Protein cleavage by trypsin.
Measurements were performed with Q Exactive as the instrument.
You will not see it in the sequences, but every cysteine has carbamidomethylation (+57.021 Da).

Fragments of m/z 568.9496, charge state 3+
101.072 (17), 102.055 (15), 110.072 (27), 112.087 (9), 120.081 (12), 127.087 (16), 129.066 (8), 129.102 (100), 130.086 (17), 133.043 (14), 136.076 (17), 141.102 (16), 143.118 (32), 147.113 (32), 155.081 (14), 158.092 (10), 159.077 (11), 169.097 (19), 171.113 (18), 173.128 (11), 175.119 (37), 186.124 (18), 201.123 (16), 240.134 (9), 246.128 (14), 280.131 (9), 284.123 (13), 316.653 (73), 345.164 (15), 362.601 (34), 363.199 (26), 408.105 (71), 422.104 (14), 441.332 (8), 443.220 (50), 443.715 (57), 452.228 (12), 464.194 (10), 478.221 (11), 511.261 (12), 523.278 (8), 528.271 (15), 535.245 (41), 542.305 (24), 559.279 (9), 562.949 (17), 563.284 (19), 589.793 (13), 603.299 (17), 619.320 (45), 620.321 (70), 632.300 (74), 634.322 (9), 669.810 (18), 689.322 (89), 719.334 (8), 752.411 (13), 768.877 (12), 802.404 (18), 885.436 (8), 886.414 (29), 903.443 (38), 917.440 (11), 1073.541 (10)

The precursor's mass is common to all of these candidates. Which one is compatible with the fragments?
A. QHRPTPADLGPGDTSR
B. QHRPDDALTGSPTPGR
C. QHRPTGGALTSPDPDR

QHRPTPADLGPGDTSR, labeled A. b and y ions that find a matching peak: 14 for A, 2 for B and 2 for C.

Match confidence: confident, 99%
Peak assignments:
689.322: y7+
632.300: y6+
316.653: y6++
620.321: b5+
443.715: b8-NH3++
443.220: b8-H2O++
535.245: y5+
903.443: b8+
175.119: y1+
143.118: int LG-CO
886.414: b8-NH3+
110.072: imm(H)
363.199: y3+
563.284: precursor-H2O+++ iso1
169.097: int PA
171.113: int LG
802.404: y8+
603.299: b5-NH3+
101.072: a1+
562.949: precursor-H2O+++
141.102: int PA-CO
127.087: int GP-CO
528.271: b10-H2O++
345.164: y7++
155.081: int GP
284.123: int PAD
452.228: b8++
478.221: y4+
917.440: y9+
158.092: y1-NH3+
1073.541: b10+
112.087: imm(R-NH3)
885.436: b8-H2O+